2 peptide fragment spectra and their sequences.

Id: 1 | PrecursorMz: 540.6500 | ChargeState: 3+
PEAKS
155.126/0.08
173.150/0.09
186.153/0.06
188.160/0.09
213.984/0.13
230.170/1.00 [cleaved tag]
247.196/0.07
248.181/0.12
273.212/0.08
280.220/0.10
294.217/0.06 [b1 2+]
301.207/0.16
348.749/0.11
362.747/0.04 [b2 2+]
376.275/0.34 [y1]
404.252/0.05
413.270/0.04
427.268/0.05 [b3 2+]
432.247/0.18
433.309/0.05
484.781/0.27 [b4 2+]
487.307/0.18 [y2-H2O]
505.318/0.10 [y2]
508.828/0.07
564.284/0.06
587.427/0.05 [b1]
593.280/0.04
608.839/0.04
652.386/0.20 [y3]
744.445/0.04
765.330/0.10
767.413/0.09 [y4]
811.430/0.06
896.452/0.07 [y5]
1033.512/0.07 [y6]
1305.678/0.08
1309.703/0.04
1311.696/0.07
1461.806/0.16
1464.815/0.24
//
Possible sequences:
#1 [TMT6plex]-K[TMT6plex]HEDFEK[TMT6plex]	0.95

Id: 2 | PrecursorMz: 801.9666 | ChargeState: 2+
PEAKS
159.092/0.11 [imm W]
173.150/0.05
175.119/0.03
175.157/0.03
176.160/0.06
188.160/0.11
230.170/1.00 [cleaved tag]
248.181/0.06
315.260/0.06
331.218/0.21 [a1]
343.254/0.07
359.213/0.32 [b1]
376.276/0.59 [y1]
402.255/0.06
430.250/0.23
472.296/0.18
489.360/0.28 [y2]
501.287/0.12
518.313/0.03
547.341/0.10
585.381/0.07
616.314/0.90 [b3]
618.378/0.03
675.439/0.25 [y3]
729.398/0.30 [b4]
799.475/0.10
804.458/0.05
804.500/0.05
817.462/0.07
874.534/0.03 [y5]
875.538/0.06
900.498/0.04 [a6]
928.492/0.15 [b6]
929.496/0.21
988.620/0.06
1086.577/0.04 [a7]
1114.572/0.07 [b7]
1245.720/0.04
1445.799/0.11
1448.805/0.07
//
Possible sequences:
#1 [TMT6plex]-EEQIQAWLK[TMT6plex]	0.90

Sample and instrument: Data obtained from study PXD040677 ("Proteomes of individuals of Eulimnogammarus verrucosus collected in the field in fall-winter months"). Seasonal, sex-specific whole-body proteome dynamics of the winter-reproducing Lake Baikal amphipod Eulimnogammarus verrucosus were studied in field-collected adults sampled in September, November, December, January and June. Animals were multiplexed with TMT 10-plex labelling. Recorded for this sample: organism: Eulimnogammarus verrucosus; material: whole body; setting: lake littoral, field collected. Proteins were digested with trypsin. Measured on Q Exactive HF. Fragments with a clear isotope pattern were recalculated as singly charged ions.